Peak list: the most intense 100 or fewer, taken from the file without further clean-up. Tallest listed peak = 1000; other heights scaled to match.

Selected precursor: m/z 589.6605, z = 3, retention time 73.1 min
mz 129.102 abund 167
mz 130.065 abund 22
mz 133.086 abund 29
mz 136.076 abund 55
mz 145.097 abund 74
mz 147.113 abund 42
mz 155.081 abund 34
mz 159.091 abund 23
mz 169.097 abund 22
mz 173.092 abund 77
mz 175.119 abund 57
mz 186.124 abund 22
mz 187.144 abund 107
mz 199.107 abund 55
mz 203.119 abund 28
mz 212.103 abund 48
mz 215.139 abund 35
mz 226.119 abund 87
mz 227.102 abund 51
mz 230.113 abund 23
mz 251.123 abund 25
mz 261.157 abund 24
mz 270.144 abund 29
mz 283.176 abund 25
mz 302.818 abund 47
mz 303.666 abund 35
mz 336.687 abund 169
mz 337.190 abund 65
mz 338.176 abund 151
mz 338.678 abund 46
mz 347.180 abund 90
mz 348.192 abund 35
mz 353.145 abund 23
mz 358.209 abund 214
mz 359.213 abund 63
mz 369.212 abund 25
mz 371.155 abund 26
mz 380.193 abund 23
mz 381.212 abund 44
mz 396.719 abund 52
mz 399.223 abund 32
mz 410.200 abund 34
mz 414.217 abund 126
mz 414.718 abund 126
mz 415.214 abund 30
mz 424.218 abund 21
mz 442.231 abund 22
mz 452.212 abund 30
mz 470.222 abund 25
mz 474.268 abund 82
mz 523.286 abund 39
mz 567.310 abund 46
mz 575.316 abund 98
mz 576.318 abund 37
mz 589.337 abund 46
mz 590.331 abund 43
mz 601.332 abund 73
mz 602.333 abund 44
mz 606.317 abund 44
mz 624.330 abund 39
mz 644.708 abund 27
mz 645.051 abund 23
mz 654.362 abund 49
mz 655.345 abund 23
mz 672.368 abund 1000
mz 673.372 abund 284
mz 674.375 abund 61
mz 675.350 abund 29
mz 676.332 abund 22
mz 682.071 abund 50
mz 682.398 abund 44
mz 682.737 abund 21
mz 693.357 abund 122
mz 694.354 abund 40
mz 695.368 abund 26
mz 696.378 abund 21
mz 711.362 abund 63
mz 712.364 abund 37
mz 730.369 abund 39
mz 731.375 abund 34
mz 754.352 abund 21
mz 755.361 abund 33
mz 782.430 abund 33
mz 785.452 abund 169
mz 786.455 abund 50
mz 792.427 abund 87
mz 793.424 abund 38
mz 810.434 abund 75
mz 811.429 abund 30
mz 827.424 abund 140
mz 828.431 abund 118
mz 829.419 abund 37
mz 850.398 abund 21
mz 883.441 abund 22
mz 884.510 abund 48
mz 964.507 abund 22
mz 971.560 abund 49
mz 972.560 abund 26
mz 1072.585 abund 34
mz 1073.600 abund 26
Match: ATPGAPSLTSVIPTAVER [99%]
Molecular formula: C77H131N21O26
Calculated mass: 1765.9574 Da
Matched intensity: 43%
Bonds covered: 9 of 17
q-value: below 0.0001
From protein: Protein HIRA (Hira, Q61666)
Position in protein: 574-591
Taxon: Mus musculus
Observed mass: 1765.960 Da
Fragment matches: 145.097 [a2], 155.081 [b2-H2O], 173.092 [b2], 175.119 [y1], 226.119 [internal PGA], 270.144 [b3], 336.687 [y6++], 337.190 [y6++ iso1], 369.212 [internal APSL], 380.193 [b5-H2O], 399.223 [internal PSLT], 410.200 [internal PGAPS], 474.268 [y4], 523.286 [internal PGAPSL], 575.316 [y5], 576.318 [y5 iso1], 654.362 [y6-H2O], 655.345 [y6-NH3], 672.368 [y6], 673.372 [y6 iso1], 674.375 [y6 iso2], 695.368 [b8], 785.452 [y7], 786.455 [y7 iso1], 964.507 [b11-H2O], 971.560 [y9], 972.560 [y9 iso1]

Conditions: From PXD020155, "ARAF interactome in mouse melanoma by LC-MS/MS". Species: Mus musculus. Sample details: strain: NRAS-mutated mouse melanoma cells; material: cultured melanoma cells; medium: HAM F-12 with 10% fetal bovine serum; extract: anti-ARAF immunoprecipitation, on-bead tryptic digest. The peptides come from proteins digested with trypsin. The measurements used Q Exactive HF-X as the mass spectrometer and HCD for fragmentation.